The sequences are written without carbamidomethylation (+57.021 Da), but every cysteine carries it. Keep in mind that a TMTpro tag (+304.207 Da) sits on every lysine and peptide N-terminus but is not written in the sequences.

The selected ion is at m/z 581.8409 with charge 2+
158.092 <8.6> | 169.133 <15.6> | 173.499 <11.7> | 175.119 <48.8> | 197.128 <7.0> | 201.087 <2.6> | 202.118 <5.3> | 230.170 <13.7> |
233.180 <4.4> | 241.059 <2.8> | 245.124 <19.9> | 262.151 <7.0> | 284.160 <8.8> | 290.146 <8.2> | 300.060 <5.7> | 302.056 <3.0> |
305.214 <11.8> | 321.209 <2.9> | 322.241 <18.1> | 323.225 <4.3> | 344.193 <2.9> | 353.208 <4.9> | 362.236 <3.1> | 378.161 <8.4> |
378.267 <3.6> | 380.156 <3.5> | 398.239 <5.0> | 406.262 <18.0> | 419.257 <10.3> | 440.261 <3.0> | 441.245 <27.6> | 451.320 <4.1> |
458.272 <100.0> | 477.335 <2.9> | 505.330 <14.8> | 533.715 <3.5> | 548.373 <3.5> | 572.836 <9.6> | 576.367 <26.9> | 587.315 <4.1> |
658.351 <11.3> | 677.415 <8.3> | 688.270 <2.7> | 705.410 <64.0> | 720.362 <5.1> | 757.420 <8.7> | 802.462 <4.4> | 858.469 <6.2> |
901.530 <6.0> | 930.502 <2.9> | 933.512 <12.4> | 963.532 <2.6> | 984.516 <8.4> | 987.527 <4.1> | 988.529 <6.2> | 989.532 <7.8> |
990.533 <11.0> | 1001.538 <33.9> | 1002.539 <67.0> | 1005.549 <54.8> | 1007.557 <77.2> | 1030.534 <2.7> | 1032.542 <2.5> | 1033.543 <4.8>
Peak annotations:
ion	m/z
y1 +R	175.119
y2 +S	262.151
y4 +PV	458.272
y5 +E	587.315
y6 +A	658.351
y7 +V	757.420
b1 +T	406.262
b2 +V	505.330
b3 +A	576.367
b4 +E	705.410
b5 +P	802.462
b6 +V	901.530
y1-NH3	158.092
y2-NH3	245.124
y3-NH3	344.193
y4-H2O	440.261
y4-NH3	441.245
a1	378.267
a2	477.335
a3	548.373
a4	677.415
p-H2O^2+	572.836
PV-CO internal	169.133
PV internal	197.128
AE internal	201.087
PVS internal	284.160
tag ion	305.214
Top candidate: TVAEPVSR (prob. 0.99)
Calculated monoisotopic mass: 1161.6678 Da; Share of listed intensity explained: 51%; Bond coverage: 7 of 7; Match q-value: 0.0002; Species: Rattus norvegicus; Precursor neutral mass: 1161.667 Da; Order not fixed by the main ion series: none

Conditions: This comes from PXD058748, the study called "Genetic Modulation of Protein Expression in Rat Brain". Material from Rattus norvegicus was analysed. The sample: material: whole brain. Proteins were subjected to digestion with trypsin. Mass spectrometer: Orbitrap Fusion. Fragmentation method: HCD.